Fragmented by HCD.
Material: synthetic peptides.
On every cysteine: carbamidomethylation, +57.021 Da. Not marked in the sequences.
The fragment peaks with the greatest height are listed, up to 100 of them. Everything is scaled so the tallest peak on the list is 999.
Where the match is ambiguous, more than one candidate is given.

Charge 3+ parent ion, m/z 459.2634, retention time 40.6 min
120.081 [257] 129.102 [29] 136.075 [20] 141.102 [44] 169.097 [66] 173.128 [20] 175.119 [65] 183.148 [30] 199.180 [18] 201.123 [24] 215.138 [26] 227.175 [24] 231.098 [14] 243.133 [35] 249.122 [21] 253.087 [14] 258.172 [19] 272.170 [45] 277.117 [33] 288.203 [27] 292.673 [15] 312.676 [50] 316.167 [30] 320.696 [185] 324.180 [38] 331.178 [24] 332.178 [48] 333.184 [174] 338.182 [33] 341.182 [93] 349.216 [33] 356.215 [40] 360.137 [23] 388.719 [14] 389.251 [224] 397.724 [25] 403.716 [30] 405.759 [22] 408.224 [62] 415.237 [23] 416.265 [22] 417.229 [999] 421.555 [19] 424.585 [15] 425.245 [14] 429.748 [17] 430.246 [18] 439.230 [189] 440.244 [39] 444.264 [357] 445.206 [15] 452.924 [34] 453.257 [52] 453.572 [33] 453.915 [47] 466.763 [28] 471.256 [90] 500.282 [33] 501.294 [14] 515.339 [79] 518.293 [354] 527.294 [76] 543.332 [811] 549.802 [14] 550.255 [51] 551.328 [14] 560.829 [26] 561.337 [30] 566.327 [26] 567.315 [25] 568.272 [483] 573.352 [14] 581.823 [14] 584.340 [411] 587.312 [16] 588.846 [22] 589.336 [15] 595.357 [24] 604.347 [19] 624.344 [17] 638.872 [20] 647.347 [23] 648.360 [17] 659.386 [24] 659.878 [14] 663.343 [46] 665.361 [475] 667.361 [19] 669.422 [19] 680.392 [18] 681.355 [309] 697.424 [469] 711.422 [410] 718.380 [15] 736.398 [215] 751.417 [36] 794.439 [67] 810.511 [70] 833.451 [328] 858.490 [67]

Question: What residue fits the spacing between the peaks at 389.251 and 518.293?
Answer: That is a gap of 129.042, so it matches glutamate (E) (residue mass 129.043).

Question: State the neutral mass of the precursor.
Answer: A neutral mass of 1374.768 Da follows from (m/z − 1.00728) × 3.

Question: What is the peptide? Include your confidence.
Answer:
1) KAMIVPAFETLR | 0.99

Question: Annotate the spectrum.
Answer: 175.12 (y1) | 288.20 (y2) | 389.25 (y3) | 518.29 (y4) | 665.36 (y5) | 333.18 (y5^2+) | 736.40 (y6) | 833.45 (y7) | 417.23 (y7^2+) | 466.76 (y8^2+) | 624.34 (y11^2+) | 331.18 (b3) | 444.26 (b4) | 543.33 (b5) | 272.17 (b5^2+) | 320.70 (b6^2+) | 711.42 (b7) | 356.22 (b7^2+) | 858.49 (b8) | 429.75 (b8^2+) | 500.28 (y4-18) | 647.35 (y5-18) | 324.18 (y5-18^2+) | 408.22 (y7-18^2+) | 416.27 (a4) | 515.34 (a5) | 453.26 (prec-18^3+) | 141.10 (int(PA-28)) | 169.10 (int(PA)) | 215.14 (int(TL)) | 231.10 (int(ET)) | 249.12 (int(FE-28)) | 277.12 (int(FE)) | 316.17 (int(AMI)) | 415.24 (int(AMIV)) | 445.21 (int(PAFE)) | 120.08 (imm. F) | 430.25 (b8^2+ isotope)

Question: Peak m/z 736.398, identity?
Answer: m/z 736.398 is assigned as y6, that is, the last 6 residues (AFETLR), charge 1+.

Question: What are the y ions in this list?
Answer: y1, y2, y3, y4, y5, y6, y7, y8 and y11.

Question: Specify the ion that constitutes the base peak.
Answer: m/z: 417.229 | Ion: y7^2+ | Description: the last 7 residues (PAFETLR), charge 2+

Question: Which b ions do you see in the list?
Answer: b3, b4, b5, b6, b7 and b8.